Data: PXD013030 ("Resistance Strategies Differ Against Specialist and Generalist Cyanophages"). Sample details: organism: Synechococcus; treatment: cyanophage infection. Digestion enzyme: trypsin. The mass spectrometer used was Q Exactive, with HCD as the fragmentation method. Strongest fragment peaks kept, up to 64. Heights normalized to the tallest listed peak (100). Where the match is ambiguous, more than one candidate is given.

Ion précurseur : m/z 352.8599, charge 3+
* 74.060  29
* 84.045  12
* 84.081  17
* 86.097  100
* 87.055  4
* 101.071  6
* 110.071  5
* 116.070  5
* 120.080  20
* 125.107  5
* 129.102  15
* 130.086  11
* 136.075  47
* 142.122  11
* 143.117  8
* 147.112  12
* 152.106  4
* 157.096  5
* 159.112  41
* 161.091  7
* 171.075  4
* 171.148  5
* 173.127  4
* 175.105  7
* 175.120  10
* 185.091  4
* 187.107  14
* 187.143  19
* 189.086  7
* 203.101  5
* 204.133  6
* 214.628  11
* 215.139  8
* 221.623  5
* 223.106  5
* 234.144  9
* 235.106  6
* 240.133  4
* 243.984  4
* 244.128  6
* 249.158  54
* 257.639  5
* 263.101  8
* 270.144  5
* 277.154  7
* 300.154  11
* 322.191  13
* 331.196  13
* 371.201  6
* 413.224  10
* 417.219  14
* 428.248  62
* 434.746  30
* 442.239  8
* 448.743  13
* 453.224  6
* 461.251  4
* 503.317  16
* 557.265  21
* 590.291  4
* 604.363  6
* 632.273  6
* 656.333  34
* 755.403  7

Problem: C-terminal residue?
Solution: The residue is lysine (K).

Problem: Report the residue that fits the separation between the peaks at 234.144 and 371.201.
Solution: That is a gap of 137.057, so it matches histidine (H) (residue mass 137.059).

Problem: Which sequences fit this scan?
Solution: LTSVVDAHSK (prob. 0.99)

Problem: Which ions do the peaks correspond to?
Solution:
| m/z | ion |
|---|---|
| 74.060 | y1++ |
| 84.081 | immonium K-NH3 |
| 86.097 | immonium L/I |
| 110.071 | immonium H |
| 129.102 | y1-H2O+ |
| 130.086 | y1-NH3+ |
| 147.112 | y1+ |
| 187.143 | a2+ |
| 215.139 | b2+ |
| 221.623 | y4++ |
| 234.144 | y2+ |
| 371.201 | y3+ |
| 442.239 | y4+ |
| 557.265 | y5+ |
| 656.333 | y6+ |
| 755.403 | y7+ |